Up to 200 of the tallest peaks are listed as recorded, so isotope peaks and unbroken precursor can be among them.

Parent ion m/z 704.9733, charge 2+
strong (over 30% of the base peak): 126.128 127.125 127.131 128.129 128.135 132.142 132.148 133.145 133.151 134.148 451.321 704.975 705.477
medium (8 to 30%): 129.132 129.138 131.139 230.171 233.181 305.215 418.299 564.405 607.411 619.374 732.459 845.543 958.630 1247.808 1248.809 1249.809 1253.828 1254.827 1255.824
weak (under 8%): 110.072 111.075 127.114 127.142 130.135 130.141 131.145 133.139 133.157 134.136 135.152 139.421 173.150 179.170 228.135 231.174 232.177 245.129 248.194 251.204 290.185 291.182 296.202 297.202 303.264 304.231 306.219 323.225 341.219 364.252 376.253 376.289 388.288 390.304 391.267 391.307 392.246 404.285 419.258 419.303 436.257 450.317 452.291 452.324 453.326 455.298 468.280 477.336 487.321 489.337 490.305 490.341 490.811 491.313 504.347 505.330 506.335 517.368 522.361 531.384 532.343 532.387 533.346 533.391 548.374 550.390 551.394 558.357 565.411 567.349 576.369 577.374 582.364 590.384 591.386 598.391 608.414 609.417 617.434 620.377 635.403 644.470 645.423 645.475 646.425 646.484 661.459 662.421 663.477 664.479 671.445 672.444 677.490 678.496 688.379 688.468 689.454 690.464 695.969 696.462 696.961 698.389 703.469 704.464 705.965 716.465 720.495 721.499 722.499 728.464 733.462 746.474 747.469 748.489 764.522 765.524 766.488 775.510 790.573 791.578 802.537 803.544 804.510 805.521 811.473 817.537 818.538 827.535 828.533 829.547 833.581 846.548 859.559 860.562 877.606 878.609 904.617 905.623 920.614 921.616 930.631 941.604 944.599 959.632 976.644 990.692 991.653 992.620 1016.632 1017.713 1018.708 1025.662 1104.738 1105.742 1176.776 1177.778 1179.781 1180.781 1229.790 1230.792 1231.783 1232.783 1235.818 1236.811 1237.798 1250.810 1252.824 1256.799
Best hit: [+304.2071]-LASIIGVK[+304.2071]
ID confidence: firm, 99%
Mods: a TMTpro tag on the N-terminus and a TMTpro tag on K8
Elemental formula: C53[13C]14H119N11[15N]4O16
Explained intensity: 74%
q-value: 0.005
Observed mass: 1407.932 Da
Stretches of unproven order: none
Labelled peaks: 126.128: reporter ion | 127.125: reporter ion | 127.131: reporter ion | 128.129: reporter ion | 128.135: reporter ion | 129.132: reporter ion | 129.138: reporter ion | 130.135: reporter ion | 130.141: reporter ion | 131.139: reporter ion | 131.145: reporter ion | 132.142: reporter ion | 132.148: reporter ion | 133.139: reporter ion | 133.145: reporter ion | 133.151: reporter ion | 133.157: reporter ion | 134.148: reporter ion | 135.152: reporter ion | 305.215: whole tag | 306.219: whole tag M+1 | 390.304: a1 | 391.307: a1 M+1 | 418.299: b1 | 419.303: b1 M+1 | 451.321: y1 | 452.324: y1 M+1 | 453.326: y1 M+2 | 487.321: y7-18(2+) | 489.337: b2 | 490.341: b2 M+1 | 548.374: a3 | 550.390: y2 | 551.394: y2 M+1 | 558.357: b3-18 | 576.369: b3 | 577.374: b3 M+1 | 590.384: y3-17 | 591.386: y3-17 M+1 | 607.411: y3 | 608.414: y3 M+1 | 609.417: y3 M+2 | 661.459: a4 | 671.445: b4-18 | 672.444: b4-18 M+1 | 689.454: b4 | 695.969: parent-18(2+) | 696.462: parent-17(2+) | 696.961: parent-17(2+) M+1 | 704.975: parent(2+) | 705.477: parent(2+) M+1 | 720.495: y4 | 721.499: y4 M+1 | 722.499: y4 M+2 | 802.537: b5 | 803.544: b5 M+1 | 833.581: y5 | 859.559: b6 | 860.562: b6 M+1 | 920.614: y6 | 921.616: y6 M+1 | 930.631: a7 | 958.630: b7 | 959.632: b7 M+1 | 991.653: y7

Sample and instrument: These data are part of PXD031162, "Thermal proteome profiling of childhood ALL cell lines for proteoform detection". The material is from Homo sapiens. Sample conditions: material: cells; health: childhood B cell precursor acute lymphoblastic leukemia; extract: soluble protein after heat treatment; fraction: 56. Proteolysis: trypsin. For these measurements the instrument was Q Exactive HF and fragmentation was done by HCD.